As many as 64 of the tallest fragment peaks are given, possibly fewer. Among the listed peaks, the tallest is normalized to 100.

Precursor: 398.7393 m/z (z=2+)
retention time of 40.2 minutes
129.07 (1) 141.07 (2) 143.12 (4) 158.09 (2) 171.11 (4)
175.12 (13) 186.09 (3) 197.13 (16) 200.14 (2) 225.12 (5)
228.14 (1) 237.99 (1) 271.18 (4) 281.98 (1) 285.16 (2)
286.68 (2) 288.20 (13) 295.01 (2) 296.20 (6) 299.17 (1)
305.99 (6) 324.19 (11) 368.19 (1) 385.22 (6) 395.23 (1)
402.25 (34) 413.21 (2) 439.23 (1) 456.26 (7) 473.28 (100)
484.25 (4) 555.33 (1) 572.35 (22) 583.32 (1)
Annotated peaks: 175.12 [y1 +R]; 288.20 [y2 +L]; 402.25 [y3 +N]; 473.28 [y4 +A]; 572.35 [y5 +V]; 286.68 [y5(2+)]; 225.12 [b2 +[Gln->pyro-Glu]-QL]; 324.19 [b3 +V]; 395.23 [b4 +A]; 158.09 [y1-NH3]; 271.18 [y2-NH3]; 385.22 [y3-NH3]; 456.26 [y4-NH3]; 555.33 [y5-NH3]; 197.13 [a2]; 296.20 [a3]; 143.12 [internal-VA-CO]; 171.11 [internal-VA]; 186.09 [internal-AN]; 200.14 [internal-NL-CO]; 228.14 [internal-NL]; 285.16 [internal-VAN]; 299.17 [internal-ANL]
Sequence: [Gln->pyro-Glu]-QLVANLR
Posterior probability: 99%
Calculated monoisotopic mass: 795.4603 Da; Intensity explained: 92%; Bond coverage: 5 of 6; Source protein: Arrestin domain-containing protein 3 (ARRDC3, Q96B67); Position in protein: 245-251; Neutral mass: 795.464 Da

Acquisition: The sample material stems from Homo sapiens. Peptides were produced with trypsin as the protease. Fragmented by HCD.